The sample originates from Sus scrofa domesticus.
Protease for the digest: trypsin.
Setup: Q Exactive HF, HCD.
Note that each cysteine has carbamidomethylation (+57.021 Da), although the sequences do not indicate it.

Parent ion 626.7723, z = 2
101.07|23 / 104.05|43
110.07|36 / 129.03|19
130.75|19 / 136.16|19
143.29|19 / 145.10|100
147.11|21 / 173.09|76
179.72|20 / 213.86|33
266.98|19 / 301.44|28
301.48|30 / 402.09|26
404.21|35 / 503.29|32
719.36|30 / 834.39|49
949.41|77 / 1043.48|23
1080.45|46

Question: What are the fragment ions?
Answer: 147.11 -> y1 | 404.21 -> y4 | 503.29 -> y5 | 719.36 -> y7 | 834.39 -> y8 | 949.41 -> y9 | 1080.45 -> y10 | 173.09 -> b2 | 145.10 -> a2 | 104.05 -> immonium M

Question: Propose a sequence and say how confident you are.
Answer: TAMDDSEVAGEK (very high)

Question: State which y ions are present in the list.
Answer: y1, y4, y5, y7, y8, y9 and y10.